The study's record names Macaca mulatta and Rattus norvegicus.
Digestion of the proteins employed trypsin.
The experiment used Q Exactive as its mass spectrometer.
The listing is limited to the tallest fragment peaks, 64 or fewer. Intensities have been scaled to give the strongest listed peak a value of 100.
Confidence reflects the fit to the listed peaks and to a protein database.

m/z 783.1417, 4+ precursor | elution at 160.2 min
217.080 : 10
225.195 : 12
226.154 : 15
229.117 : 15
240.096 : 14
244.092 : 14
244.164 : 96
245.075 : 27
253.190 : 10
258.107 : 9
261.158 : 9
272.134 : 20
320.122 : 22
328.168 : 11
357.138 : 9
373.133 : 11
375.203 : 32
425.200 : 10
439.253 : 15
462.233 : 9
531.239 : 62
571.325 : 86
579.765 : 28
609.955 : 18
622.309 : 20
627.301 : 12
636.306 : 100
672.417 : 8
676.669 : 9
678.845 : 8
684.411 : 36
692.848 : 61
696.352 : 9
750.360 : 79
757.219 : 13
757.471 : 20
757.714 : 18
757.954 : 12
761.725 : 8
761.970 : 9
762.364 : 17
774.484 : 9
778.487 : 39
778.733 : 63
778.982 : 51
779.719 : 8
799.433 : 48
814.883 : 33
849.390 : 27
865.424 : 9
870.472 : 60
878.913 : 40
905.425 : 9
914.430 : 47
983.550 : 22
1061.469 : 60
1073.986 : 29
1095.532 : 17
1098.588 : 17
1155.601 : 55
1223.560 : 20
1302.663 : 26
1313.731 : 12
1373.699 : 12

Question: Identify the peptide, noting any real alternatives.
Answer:
* RN[Deamidated]GAAGPHSPDPLLDEQAFGDLADLPVMPK: good, 95%

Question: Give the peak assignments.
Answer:
mz,ion
217.080,DE-CO internal
226.154,y2-H2O
229.117,LD internal
240.096,EQ-H2O internal
244.092,N[Deamidated]GA internal
244.164,y2
245.075,DE internal
258.107,EQ internal
272.134,b2
320.122,FGD internal
328.168,PVM internal
373.133,DEQ internal
375.203,y3
425.200,b9++
439.253,DPLL internal
462.233,b14+++
531.239,b11++
571.325,y5
579.765,b12++
609.955,b18+++
627.301,b13-H2O++
636.306,b13++
678.845,y13-NH3++
684.411,y6
692.848,b14++
696.352,PLLDEQ internal
750.360,b15++
762.364,b8
799.433,y7
814.883,b16++
849.390,b9
870.472,y8
878.913,b17++
905.425,b18-H2O++
914.430,b18++
983.550,y9
1061.469,b11
1073.986,b21++
1098.588,y10
1155.601,y11
1223.560,b24++
1302.663,y12
1373.699,y13

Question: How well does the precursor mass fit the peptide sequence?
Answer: A theoretical m/z of 783.1382 puts the error at +4.5 ppm.

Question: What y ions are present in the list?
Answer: y2, y3, y5, y6, y7, y8, y9, y10, y11, y12 and y13.

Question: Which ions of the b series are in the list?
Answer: b2, b8, b9, b11, b12, b13, b14, b15, b16, b17, b18, b21 and b24.

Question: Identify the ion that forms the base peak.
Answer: m/z 636.306 = b13++; the first 13 residues (RNGAAGPHSPDPL), charge 2+.